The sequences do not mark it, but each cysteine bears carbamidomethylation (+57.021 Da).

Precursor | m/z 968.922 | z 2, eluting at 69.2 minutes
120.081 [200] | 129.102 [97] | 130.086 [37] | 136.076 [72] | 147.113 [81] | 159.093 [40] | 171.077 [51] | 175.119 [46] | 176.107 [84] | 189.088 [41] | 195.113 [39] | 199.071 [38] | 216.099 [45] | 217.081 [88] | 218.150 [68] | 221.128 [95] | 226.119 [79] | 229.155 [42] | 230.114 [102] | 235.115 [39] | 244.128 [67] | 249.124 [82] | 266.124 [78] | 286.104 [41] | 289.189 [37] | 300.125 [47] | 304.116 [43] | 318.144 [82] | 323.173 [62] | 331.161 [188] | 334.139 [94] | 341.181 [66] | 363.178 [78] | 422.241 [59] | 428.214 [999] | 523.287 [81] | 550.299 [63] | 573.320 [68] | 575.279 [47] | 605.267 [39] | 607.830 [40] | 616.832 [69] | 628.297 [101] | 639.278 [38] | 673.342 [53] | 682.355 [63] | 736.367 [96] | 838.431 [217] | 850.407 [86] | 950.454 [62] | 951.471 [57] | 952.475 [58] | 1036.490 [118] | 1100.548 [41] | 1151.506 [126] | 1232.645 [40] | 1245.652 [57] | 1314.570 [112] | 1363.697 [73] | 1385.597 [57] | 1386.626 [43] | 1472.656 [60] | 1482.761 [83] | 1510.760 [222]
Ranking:
#1 FTSESAYDWNGENFAAK [firm]
Modifications: none
Explained intensity: 31%
Cleavages seen: 12 of 16
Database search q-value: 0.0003
Residues whose order the peaks leave open: F1-T2, S3-E4, G11-E12, N13-F14
Fragment assignments: 120.081 = Imm-F | 1151.506 = y(10) | 1036.490 = y(9) | 1314.570 = y(11) | 129.102 = y(1)-18 | 736.367 = y(7) | 221.128 = a(2) | 850.407 = y(8) | 318.144 = b(3)-18 | 249.124 = b(2) | 147.113 = y(1) | 136.076 = Imm-Y | 218.150 = y(2) | 550.299 = y(5) | 1472.656 = y(13) | 1385.597 = y(12) | 304.116 = internal SES | 286.104 = internal SES-18 | 159.093 = Imm-W | 605.267 = b(6)-18 | 130.086 = y(1)-17 | 289.189 = y(3)

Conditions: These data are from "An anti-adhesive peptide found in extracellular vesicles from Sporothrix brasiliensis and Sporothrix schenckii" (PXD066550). The sample is from Sporothrix sp. Digestion protease: trypsin. The spectra come from Orbitrap Exploris 480, and fragmentation was by HCD.